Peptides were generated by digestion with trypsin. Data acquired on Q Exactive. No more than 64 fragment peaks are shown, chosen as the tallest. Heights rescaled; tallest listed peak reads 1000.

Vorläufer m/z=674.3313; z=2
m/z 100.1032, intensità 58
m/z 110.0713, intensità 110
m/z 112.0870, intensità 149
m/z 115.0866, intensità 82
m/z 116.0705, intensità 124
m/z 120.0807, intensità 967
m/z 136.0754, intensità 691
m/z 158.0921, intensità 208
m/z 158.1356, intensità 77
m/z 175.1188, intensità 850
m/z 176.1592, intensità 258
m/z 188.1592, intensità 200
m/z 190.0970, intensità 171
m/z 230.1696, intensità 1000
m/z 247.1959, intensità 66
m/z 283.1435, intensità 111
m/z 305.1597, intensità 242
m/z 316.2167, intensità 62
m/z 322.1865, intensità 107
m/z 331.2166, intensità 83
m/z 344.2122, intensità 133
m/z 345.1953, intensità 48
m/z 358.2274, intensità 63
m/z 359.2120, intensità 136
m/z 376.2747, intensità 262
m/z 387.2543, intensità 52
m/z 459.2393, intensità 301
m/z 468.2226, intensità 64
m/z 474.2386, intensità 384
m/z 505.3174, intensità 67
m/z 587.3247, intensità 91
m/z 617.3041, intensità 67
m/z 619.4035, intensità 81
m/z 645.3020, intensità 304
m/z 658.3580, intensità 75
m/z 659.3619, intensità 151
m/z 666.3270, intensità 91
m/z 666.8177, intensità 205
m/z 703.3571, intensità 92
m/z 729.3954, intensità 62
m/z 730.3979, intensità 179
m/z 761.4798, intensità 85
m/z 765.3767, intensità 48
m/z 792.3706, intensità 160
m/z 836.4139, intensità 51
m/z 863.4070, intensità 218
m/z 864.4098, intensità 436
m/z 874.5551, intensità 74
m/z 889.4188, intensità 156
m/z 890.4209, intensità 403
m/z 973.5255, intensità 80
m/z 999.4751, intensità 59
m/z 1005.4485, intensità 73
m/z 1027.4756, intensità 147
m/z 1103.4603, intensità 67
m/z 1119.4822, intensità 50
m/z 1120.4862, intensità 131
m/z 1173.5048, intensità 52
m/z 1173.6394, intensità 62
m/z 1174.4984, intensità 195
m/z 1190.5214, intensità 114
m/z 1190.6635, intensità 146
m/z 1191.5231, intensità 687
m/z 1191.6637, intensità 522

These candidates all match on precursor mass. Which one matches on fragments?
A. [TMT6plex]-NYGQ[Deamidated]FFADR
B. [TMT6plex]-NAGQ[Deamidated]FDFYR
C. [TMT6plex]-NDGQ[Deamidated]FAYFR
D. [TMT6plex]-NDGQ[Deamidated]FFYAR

[TMT6plex]-NDGQ[Deamidated]FAYFR, listed as C. Looking at matched b and y ions, we get 2 for A, 3 for B, 9 for C and 7 for D.

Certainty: high, 98%
What each peak is:
* 112.0870 = imm R-NH3
* 120.0807 = imm F
* 136.0754 = imm Y
* 158.0921 = y1-NH3
* 175.1188 = y1
* 230.1696 = intact tag
* 305.1597 = y2-NH3
* 316.2167 = a1
* 322.1865 = y2
* 344.2122 = b1
* 459.2393 = b2
* 468.2226 = y3-NH3
* 617.3041 = a4
* 645.3020 = b4
* 703.3571 = y5
* 792.3706 = b5
* 863.4070 = b6
* 889.4188 = y7